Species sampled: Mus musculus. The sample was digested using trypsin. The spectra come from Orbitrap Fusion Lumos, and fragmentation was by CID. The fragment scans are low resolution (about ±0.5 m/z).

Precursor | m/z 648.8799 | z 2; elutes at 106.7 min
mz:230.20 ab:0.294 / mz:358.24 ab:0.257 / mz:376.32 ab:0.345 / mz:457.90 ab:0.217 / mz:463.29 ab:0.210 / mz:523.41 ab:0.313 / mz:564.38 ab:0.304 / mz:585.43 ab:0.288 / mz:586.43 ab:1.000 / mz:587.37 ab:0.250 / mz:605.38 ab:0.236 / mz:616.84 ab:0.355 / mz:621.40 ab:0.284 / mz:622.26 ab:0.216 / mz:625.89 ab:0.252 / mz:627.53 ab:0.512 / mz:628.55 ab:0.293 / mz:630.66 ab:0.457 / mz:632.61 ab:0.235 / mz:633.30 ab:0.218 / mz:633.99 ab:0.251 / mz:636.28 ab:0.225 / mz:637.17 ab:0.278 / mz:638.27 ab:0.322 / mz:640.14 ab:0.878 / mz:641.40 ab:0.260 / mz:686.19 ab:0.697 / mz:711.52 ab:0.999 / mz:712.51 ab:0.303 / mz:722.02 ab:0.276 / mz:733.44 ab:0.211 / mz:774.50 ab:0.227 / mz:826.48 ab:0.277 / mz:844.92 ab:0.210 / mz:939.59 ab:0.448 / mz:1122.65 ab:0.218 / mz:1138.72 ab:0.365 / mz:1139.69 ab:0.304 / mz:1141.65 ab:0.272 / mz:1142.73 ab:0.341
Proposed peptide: (tmt)-QLDFTSK(tmt)
Match confidence: secure, 99%
Modified residues: a TMT 6/10/11-plex tag on the N-terminus and a TMT 6/10/11-plex tag on K7; Formula: C53[13C]8H99N11[15N]2O17; Monoisotopic mass: 1295.7491 Da; Precursor mass error: -3.0 ppm; Explained intensity: 39%; Protein match: cAMP-dependent protein kinase catalytic subunit PRKX (Prkx, Q922R0)
Annotation: 358.24 (b1), 376.32 (y1), 463.29 (y2), 564.38 (y3), 586.43 (b3), 587.37 (b3 iso1), 640.14 (precursor-H2O++), 711.52 (y4), 712.51 (y4 iso1), 733.44 (b4), 826.48 (y5), 939.59 (y6)